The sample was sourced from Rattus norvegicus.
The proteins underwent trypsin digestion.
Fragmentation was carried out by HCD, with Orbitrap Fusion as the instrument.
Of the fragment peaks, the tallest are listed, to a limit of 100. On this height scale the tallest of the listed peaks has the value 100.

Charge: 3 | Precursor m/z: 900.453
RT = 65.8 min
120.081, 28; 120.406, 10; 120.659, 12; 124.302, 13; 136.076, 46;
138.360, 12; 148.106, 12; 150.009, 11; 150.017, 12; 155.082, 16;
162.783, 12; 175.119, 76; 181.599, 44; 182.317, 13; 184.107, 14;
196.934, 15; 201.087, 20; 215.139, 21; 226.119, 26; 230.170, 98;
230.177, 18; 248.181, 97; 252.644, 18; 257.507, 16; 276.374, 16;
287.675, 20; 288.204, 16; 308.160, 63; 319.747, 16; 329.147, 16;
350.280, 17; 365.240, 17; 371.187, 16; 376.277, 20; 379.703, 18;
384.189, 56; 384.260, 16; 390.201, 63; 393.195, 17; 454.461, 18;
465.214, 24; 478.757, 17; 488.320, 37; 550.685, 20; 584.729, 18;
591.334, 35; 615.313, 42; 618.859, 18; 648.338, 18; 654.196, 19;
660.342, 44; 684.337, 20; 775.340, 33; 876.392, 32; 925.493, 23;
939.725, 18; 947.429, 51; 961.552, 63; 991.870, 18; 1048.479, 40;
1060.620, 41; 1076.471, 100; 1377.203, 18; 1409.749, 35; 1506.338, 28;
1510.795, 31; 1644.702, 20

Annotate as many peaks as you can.
- immonium Y, 136.076
- y1, 175.119
- cleaved tag, 230.170
- y2, 288.204
- y3-NH3, 384.260
- b1, 390.201
- y4, 488.320
- b3, 615.313
- b4, 775.340
- b5, 876.392
- b6, 947.429
- y8, 961.552
- a7, 1048.479
- y9, 1060.620
- b7, 1076.471
- y12, 1409.749
- y13, 1510.795

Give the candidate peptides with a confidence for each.
[+229.1629]-C[+57.0215]PQC[+57.0215]TAEITGEYVSC[+57.0215]LLSLLR - confident, 99%

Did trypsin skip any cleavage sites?
Missed cleavages: none.

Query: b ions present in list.
b1, b3, b4, b5, b6 and b7.

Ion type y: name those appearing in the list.
y1, y2, y4, y8, y9, y12 and y13.

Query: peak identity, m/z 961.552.
mz=961.552; ion=y8; description=the last 8 residues (SCLLSLLR), charge 1+